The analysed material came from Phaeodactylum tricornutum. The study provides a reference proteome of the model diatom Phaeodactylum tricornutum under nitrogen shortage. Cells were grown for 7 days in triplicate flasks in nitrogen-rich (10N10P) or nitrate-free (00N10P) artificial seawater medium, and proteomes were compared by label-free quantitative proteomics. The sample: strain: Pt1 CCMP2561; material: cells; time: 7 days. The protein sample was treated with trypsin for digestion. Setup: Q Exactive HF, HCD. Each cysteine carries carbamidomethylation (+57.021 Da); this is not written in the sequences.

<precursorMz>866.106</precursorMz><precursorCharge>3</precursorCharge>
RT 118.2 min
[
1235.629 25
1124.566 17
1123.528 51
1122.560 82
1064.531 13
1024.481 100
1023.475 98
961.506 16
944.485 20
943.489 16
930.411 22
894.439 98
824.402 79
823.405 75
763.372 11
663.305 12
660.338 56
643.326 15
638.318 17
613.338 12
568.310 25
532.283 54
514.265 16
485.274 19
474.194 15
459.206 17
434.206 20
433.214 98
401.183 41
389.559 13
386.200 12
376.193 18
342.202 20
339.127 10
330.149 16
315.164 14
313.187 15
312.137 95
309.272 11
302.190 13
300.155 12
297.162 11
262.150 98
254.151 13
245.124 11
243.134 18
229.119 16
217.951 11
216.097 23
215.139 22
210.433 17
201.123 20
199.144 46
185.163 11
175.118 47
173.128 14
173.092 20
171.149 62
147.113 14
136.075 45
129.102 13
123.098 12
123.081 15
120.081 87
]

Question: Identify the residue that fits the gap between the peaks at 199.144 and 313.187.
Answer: The distance between the peaks is 114.043, which fits the residue mass of asparagine (N), 114.043.

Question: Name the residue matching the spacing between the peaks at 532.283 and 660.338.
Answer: The residue matching the gap of 128.055 is glutamine (Q), residue mass 128.059.

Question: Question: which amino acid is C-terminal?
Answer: It is arginine (R).

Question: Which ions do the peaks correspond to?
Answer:
mz,ion
175.118,y1
262.150,y2
376.193,y3
433.214,y4
532.283,y5
660.338,y6
823.405,y7
894.439,y8
1023.475,y9
1122.560,y10
1235.629,y11
199.144,b2
313.187,b3
485.274,b5
961.506,b9
245.124,y2-NH3
514.265,y5-H2O
568.310,b6-H2O
943.489,b9-H2O
171.149,a2
173.092,internal TA
173.128,internal TV-CO
201.123,internal TV
216.097,internal NT
229.119,internal VE
300.155,internal VEA
312.137,internal PMT-H2O
315.164,internal VNT
330.149,internal PMT
342.202,internal LVE
386.200,internal VNTA
401.183,internal PMTA
613.338,internal PMTALV
120.081,immonium F
136.075,immonium Y
824.402,y7 iso1
1024.481,y9 iso1

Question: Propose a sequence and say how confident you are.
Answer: VVNTATVEFPMTALVEAYQVGNSR
Certainty: 99%

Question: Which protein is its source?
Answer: Uncharacterized protein (PTTT1_LOCUS37578, A0A8J9SBM9), residues 221 to 244.